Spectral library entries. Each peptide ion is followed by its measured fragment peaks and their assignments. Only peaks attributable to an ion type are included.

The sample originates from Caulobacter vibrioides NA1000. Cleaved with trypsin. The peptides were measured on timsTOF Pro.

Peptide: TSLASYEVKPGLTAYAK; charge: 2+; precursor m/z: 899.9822
284.159 1 b3-H2O
373.206 1 b4
381.214 2 y3
553.294 1 y5
734.334 1 b7-H2O
752.346 2 b7
820.453 7 y8
851.413 1 b8
948.549 2 y9
1047.623 2 y10
1339.725 1 y12
1426.761 2 y13
1497.792 2 y14
1610.875 2 y15
1798.958 100 precursor
Reliability: high

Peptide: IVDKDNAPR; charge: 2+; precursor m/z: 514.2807
359.156 12 internal DKD
448.732 27 y8-H2O++
457.254 35 y4
505.770 13 precursor-NH3++
555.258 15 y5-NH3
572.278 40 y5
683.337 12 y6-NH3
700.370 41 y6
815.396 100 y7
Reliability: fairly high

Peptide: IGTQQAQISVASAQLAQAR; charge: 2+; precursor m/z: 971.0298
328.160 1 internal QQA
357.184 2 y3-NH3
374.210 2 y3
400.225 1 b4
445.253 2 y4
511.249 2 b5-NH3
528.278 6 b5
558.336 2 y5
581.315 3 b6-H2O
582.285 2 b6-NH3
599.312 4 b6
686.397 5 y6
710.353 1 b7-NH3
727.380 3 b7
740.406 1 y7-NH3
757.430 4 y7
822.440 2 b8-H2O
823.450 2 b8-H2O isotope
835.444 1 y16++
840.472 2 b8
844.461 8 y8
915.506 16 y9
927.492 2 b9
962.521 7 precursor-NH3++
1009.544 4 b10-NH3
1014.577 1 y10
1026.550 2 b10
1097.599 2 b11
1101.596 15 y11
1214.680 4 y12
1342.736 3 y13
1413.793 2 y14
1941.052 100 precursor
Reliability: high